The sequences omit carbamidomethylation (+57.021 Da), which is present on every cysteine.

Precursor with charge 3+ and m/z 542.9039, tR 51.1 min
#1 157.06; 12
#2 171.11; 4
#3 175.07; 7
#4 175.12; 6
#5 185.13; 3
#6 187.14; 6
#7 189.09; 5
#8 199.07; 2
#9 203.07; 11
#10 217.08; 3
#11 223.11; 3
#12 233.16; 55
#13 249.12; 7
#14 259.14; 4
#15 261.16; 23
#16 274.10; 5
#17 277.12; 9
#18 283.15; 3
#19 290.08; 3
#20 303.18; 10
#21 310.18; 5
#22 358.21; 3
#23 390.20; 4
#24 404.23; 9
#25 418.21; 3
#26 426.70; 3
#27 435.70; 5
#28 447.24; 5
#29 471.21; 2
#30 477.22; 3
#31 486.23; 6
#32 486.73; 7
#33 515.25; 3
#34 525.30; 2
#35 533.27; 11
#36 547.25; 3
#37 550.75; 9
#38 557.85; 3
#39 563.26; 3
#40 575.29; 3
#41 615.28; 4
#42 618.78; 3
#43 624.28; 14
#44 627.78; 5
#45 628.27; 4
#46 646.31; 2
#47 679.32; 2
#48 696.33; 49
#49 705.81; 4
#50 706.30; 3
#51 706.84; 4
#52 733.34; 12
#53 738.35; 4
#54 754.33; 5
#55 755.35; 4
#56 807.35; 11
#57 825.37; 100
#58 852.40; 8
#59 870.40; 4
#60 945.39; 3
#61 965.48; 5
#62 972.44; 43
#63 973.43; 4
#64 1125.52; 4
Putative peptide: ESYFETHSVEDAGR, very strong
Molecular formula: C69H99N19O27 | Intensity explained: 20% | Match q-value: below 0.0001 | Neutral mass: 1625.690 Da
Peak assignments: {"y1": 175.12, "a2": 189.09, "b2-H2O": 199.07, "b2": 217.08, "y3": 303.18, "y4": 418.21, "y8-H2O(2+)": 426.70, "y8(2+)": 435.70, "y9-H2O(2+)": 477.22, "y9(2+)": 486.23, "y9(2+) 13C": 486.73, "y5": 547.25, "y10(2+)": 550.75, "y11-H2O(2+)": 615.28, "y11(2+)": 624.28, "y6": 646.31, "y12(2+)": 705.81, "y7": 733.34, "y8-H2O": 852.40, "y8": 870.40}
Another precursor seems to contribute: IFEYETQR [z=2] - b2 261.16, b3 390.20, y3 404.23, y4 533.27, y5 696.33, y6 825.37, y7 972.44

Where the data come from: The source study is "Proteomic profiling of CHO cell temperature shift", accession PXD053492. Sample: Cricetulus griseus. Protease used: trypsin. For these measurements the instrument was Orbitrap Eclipse and fragmentation was done by HCD.